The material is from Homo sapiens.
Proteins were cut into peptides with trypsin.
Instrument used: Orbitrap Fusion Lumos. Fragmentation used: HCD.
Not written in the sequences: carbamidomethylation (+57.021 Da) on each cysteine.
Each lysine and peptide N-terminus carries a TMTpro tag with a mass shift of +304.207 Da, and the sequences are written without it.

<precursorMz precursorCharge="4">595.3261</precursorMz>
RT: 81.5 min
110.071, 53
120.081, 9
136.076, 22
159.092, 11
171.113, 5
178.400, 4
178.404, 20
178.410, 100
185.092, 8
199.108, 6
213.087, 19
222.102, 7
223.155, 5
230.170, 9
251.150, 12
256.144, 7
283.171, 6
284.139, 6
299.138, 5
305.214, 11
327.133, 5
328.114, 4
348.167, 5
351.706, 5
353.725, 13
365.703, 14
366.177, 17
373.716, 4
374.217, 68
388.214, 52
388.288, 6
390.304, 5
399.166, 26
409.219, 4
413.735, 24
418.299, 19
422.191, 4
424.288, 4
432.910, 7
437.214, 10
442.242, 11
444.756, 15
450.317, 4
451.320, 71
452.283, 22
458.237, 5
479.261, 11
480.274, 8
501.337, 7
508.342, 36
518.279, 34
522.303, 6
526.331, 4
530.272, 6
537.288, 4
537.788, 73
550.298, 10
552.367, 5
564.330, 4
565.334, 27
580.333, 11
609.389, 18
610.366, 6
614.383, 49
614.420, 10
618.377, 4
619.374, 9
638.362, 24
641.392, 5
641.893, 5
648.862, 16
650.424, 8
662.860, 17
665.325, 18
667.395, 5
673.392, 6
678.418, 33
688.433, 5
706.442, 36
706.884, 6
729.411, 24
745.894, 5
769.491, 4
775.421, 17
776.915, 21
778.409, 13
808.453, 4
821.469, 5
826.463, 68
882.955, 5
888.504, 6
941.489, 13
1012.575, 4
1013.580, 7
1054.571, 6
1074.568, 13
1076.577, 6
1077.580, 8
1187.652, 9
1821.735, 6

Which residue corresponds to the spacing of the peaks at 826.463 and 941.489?
The spacing comes out at 115.026. That corresponds to aspartate (D), residue mass 115.027.

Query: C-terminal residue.
That is lysine (K).

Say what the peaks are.
451.320: y1 | 614.383: y2 | 729.411: y3 | 826.463: y4 | 413.735: y4^2+ | 941.489: y5 | 1054.571: y6 | 745.894: y10^2+ | 452.283: b1 | 638.362: b2 | 775.421: b3 | 388.214: b3^2+ | 888.504: b4 | 444.756: b4^2+ | 480.274: b5^2+ | 1074.568: b6 | 537.788: b6^2+ | 1187.652: b7 | 662.860: b8^2+ | 442.242: b8^3+ | 776.915: b10^2+ | 518.279: b10^3+ | 882.955: b12^2+ | 808.453: y4-18 | 424.288: a1 | 610.366: a2 | 185.092: internal DP-28 | 213.087: internal DP | 223.155: internal HI-28 | 251.150: internal HI | 328.114: internal DPD | 366.177: internal DLH | 437.214: internal HIAD | 479.261: internal DLHL | 110.071: imm(H) | 120.081: imm(F) | 136.076: imm(Y) | 159.092: imm(W) | 305.214: cleaved tag

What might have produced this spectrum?
FWHIADLHLDPDYK, 99%
Likely interfering peptide: IM[Oxidation]LPWDPTGK (3+), giving 508.342: y2 | 565.334: b2 | 609.389: y3 | 678.418: b3 | 706.442: y4 | 821.469: y5 | 1076.577: b6